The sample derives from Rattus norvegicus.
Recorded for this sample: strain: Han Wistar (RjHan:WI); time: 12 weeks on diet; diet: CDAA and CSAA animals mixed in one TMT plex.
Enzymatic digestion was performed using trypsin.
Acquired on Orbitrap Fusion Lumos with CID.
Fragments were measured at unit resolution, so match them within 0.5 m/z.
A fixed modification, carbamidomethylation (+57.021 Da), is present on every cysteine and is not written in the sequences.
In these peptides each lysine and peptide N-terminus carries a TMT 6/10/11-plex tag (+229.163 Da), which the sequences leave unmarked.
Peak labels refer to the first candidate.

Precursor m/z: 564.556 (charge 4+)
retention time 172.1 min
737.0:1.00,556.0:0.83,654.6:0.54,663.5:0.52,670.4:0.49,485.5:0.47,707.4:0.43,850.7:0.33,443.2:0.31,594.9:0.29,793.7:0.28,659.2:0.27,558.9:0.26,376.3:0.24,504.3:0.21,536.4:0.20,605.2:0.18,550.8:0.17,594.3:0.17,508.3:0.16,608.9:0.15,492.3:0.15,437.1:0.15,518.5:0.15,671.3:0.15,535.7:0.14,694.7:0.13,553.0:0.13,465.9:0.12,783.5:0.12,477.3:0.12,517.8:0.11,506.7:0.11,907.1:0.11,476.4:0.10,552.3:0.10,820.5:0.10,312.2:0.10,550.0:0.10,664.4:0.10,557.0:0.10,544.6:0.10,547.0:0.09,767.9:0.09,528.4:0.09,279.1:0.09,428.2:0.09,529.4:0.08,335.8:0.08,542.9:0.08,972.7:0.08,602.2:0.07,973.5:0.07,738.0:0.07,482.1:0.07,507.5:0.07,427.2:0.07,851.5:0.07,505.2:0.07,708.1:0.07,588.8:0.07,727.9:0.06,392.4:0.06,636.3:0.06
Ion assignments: 312.2 (y2) | 335.8 (y5^2) | 392.4 (y6^2) | 443.2 (y3) | 465.9 (y7^2) | 492.3 (b2) | 556.0 (y4 or y9-H2O^2) | 588.8 (y12^3) | 654.6 (b7-H2O^2) | 663.5 (b7^2) | 670.4 (y5) | 671.3 (y5 iso1) | 727.9 (b8-H2O^2) | 737.0 (b8^2) | 783.5 (y6) | 793.7 (b9^2) | 850.7 (b10^2) | 907.1 (b11^2) | 972.7 (b12^2)
Suggested sequence: FDYKDPTFLNLMHR (confidence 0.99)
Mods: only the fixed ones | Calculated mass: 2254.1974 Da | Bonds covered: 7 of 13 | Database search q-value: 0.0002 | Source protein: Cytochrome P450 2C11 (Cyp2c11, P08683)